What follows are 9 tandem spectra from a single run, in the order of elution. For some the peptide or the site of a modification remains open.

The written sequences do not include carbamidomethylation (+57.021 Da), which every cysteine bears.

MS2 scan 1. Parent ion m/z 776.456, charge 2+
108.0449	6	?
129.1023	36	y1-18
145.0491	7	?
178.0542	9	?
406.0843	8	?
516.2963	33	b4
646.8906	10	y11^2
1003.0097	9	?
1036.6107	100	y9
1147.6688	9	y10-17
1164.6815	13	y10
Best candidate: MKKQPTPLRPVEK - probable, 90%
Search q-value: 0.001

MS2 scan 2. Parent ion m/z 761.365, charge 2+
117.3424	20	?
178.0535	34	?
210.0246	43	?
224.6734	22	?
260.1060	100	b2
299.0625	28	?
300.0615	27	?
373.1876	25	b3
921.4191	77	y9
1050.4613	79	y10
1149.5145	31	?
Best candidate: VCLVEGSSSQQEAK - probable, 90%
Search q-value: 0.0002
Organism: Arabidopsis thaliana

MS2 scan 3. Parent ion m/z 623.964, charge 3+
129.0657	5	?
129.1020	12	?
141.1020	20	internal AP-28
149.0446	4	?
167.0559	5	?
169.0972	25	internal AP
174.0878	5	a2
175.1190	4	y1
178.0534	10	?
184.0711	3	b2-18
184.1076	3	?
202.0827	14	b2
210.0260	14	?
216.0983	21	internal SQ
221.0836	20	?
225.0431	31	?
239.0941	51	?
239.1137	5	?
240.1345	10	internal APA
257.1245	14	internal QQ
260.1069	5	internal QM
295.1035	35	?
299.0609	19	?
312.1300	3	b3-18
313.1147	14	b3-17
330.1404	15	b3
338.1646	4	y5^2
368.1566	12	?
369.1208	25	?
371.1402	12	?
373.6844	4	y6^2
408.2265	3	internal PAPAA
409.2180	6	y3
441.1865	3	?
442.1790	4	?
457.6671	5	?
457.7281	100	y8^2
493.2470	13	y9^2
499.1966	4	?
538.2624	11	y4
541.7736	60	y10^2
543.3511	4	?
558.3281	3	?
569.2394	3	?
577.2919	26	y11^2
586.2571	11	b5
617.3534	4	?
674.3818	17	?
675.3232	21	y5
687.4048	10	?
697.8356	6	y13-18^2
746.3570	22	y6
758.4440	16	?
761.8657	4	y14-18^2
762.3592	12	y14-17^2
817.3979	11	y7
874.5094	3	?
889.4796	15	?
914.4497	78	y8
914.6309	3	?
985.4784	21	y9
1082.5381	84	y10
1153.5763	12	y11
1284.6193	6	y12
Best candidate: NSQQQMAPAPAAHEFSR - probable, 90%
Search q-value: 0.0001
Apparently also in the isolation window: AASQMAGSPSVLK (2+), giving 543.3511 [y5], 687.4048 [y7], 758.4440 [y8], 889.4796 [y9]

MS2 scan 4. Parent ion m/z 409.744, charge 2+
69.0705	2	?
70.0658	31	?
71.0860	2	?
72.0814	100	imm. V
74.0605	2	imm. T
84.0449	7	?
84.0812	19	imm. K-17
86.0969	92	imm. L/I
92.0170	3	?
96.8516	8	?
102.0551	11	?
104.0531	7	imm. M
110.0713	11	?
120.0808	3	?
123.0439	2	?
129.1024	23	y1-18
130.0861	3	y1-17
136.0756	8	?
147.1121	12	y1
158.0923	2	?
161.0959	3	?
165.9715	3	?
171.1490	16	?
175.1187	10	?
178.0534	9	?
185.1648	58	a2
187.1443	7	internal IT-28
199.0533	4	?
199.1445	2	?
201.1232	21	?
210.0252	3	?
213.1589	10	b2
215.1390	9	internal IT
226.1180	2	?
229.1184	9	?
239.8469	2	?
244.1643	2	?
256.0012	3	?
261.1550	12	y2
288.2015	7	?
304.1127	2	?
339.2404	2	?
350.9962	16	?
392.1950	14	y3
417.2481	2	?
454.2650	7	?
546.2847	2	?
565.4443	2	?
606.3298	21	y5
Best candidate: VITLMNK - likely, 75%

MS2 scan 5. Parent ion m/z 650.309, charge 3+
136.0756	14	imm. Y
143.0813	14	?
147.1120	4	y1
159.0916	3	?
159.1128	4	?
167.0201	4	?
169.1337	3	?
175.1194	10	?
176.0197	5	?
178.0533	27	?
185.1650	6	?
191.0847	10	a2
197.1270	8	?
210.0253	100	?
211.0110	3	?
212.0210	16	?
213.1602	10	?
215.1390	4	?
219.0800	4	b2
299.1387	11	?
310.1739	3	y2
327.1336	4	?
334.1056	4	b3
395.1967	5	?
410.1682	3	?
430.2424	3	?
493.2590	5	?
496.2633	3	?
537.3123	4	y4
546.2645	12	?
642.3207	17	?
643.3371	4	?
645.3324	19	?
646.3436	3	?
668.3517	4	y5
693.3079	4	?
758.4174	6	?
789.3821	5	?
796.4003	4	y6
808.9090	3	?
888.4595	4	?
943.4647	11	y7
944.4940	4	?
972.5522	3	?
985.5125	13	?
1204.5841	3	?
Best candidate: SMDPSKSSSVFQMQVYK - probable, 90%
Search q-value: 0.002

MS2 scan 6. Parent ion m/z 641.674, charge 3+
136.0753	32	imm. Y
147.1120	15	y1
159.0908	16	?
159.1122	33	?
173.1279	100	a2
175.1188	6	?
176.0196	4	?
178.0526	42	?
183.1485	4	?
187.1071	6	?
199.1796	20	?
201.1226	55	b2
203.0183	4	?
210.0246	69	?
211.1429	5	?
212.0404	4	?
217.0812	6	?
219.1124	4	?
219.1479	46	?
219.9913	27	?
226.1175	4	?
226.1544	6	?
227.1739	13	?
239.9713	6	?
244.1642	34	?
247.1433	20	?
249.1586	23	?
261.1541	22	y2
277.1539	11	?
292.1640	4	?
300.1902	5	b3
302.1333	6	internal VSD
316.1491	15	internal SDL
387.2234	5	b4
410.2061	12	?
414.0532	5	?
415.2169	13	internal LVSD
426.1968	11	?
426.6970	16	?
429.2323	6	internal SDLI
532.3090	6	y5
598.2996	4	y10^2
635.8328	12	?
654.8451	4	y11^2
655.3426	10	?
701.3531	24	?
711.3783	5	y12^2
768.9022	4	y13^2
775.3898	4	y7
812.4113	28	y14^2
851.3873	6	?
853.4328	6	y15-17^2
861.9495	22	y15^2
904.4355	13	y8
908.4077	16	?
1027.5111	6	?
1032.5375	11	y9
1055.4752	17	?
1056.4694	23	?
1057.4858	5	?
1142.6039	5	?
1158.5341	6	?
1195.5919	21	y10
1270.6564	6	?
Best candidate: SLVSDLIYKENEATVNK - confident, 99%
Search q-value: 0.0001

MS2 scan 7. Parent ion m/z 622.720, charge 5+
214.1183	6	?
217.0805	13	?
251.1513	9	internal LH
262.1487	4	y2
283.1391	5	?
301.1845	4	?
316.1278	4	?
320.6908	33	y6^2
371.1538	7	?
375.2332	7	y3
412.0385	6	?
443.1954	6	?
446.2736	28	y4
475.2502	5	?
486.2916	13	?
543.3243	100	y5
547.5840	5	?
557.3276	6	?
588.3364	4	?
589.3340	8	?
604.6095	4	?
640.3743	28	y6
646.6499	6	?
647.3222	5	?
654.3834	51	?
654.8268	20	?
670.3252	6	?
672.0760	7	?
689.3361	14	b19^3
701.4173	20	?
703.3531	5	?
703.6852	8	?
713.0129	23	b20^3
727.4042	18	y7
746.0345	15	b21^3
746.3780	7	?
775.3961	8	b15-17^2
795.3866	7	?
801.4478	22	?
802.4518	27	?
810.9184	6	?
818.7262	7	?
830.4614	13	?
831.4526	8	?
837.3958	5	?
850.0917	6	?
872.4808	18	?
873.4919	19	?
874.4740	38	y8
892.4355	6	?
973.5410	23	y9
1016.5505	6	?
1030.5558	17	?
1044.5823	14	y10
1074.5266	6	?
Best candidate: GAALLHQEGAREVYACTTHAVFSPPAISR - probable, 90%
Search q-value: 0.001

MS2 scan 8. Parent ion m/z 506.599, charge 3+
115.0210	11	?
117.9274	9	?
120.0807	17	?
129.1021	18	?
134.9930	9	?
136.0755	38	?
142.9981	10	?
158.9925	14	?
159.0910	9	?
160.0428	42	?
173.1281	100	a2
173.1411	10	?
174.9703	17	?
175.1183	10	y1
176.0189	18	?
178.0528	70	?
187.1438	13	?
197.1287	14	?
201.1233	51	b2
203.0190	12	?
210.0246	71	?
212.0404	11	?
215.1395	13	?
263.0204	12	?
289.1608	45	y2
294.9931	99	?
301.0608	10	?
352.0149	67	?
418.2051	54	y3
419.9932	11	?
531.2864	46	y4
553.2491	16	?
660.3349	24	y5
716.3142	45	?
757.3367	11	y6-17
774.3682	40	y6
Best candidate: SILTTEVNELENR - confident, 99%
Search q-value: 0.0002

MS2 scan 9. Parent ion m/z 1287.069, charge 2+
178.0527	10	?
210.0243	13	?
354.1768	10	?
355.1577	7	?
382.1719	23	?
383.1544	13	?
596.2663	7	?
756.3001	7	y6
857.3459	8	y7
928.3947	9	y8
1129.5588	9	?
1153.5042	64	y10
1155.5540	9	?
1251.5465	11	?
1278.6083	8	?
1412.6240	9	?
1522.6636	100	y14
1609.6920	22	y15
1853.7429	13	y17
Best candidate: VIDGSTFDESPGTNPQATMMMMGR - probable, 90%
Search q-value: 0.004

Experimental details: The analysed material came from Arabidopsis thaliana. Co-immunoprecipitation proteomics in Arabidopsis flower buds to identify partners of the cytosolic RNA exosome. GFP-tagged RST1, RIPR, RRP41, RRP45B/CER7 and RRP45A were used as baits, compared with control IPs (wild type or free GFP with anti-GFP antibodies, and anti-HA IPs). Protease used: trypsin. The data come from Q Exactive.